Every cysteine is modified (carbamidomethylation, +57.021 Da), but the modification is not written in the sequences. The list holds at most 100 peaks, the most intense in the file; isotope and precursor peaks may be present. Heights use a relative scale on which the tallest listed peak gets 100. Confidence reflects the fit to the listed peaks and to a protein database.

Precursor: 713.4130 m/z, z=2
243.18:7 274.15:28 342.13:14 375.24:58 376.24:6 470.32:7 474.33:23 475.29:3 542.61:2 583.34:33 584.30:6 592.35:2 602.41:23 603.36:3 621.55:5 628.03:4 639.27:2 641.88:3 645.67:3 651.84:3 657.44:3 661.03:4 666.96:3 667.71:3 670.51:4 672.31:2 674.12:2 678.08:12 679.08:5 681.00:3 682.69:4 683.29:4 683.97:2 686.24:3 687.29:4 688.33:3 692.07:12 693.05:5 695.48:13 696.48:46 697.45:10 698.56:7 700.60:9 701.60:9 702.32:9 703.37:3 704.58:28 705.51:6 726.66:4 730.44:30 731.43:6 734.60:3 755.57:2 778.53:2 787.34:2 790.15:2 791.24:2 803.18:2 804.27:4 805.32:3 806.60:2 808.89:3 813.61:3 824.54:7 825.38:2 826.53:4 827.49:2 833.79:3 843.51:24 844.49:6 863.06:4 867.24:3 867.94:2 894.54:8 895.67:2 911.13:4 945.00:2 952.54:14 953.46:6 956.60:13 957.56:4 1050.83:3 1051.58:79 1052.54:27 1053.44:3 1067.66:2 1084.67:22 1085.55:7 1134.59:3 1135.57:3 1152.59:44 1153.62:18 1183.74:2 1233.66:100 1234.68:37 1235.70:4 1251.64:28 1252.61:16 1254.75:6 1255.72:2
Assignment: (+43.01)-QAVQILQQVTVR (prob. 0.90)
Cleavages seen: 11 of 11 | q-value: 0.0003 | Species: Mus musculus | Precursor neutral mass: 1424.811 Da | Residues whose order the peaks leave open: none
Fragment matches: {"243.18": "b2", "274.15": "y2", "342.13": "b3", "375.24": "y3", "376.24": "y3 M+1", "470.32": "b4", "474.33": "y4", "475.29": "y4 M+1", "583.34": "b5", "602.41": "y5", "603.36": "y5 M+1", "696.48": "b6", "697.45": "b6 M+1", "704.58": "precursor-H2O 2+", "730.44": "y6", "731.43": "y6 M+1", "824.54": "b7", "825.38": "b7 M+1", "826.53": "y7-NH3", "827.49": "y7-NH3 M+1", "843.51": "y7", "844.49": "y7 M+1", "952.54": "b8", "953.46": "b8 M+1", "956.60": "y8", "957.56": "y8 M+1", "1051.58": "b9", "1052.54": "b9 M+1", "1067.66": "y9-NH3", "1084.67": "y9", "1085.55": "y9 M+1", "1134.59": "b10-H2O", "1135.57": "b10-NH3", "1152.59": "b10", "1153.62": "b10 M+1", "1183.74": "y10", "1233.66": "b11-H2O", "1234.68": "b11-H2O M+1", "1251.64": "b11", "1252.61": "b11 M+1", "1254.75": "y11", "1255.72": "y11 M+1"}

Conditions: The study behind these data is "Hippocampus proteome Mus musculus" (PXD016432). The sample derives from Mus musculus. Cleaved with trypsin. Data were collected with CID fragmentation on Orbitrap Fusion ETD. Fragments were measured at unit resolution, so match them within 0.5 m/z.